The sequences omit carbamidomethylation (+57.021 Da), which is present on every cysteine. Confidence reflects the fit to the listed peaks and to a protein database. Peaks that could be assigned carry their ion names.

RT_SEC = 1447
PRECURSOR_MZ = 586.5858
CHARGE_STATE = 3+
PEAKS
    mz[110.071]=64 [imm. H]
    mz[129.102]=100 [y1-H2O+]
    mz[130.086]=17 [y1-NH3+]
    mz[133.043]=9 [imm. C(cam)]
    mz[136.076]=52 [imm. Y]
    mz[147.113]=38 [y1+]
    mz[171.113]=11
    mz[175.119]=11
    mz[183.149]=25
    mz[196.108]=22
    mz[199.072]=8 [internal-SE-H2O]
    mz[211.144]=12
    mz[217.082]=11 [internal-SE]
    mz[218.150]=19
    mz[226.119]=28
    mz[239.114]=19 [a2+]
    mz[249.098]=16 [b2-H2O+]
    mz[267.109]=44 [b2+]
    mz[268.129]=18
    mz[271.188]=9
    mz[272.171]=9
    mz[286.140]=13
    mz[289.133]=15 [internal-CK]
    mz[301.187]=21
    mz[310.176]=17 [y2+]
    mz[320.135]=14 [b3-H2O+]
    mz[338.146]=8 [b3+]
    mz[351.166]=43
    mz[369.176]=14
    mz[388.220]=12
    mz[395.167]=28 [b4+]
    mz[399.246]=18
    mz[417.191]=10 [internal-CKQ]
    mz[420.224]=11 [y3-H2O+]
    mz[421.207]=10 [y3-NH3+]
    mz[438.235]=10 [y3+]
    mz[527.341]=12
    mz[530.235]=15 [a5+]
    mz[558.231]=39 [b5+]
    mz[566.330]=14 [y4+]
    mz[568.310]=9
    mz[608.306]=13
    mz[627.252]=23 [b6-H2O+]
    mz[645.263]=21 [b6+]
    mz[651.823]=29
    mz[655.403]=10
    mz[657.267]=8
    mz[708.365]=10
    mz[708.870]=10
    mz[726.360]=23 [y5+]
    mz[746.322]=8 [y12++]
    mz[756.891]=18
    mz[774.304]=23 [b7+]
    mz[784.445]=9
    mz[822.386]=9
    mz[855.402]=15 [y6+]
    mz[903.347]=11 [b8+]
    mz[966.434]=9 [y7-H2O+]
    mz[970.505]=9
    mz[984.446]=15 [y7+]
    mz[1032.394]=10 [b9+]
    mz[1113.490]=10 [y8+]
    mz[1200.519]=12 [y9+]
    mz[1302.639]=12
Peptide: HEAGYSEEECKQYK (very strong, 99%)
PTMs: only the fixed ones | Chemical formula: C74H108N20O28S | Calculated mass: 1756.7363 Da | Mass error: -0.4 ppm | Share of listed intensity explained: 63% | Protein match: Guanine nucleotide-binding protein G(i) subunit alpha-1 (GNAI1, P63096) | Location: 57-70 | Organism: Homo sapiens | Neutral mass: 1756.736 Da | Residues the ladder does not order: H1-E2

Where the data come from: Species sampled: Homo sapiens. The sample: clinical group: histologically normal; time: adult; material: frontal cortex; extract: basic reversed-phase peptide fractionation; method: basic reversed-phase fractionation, LTQ Orbitrap Elite; fraction: 12. Frag. method: HCD.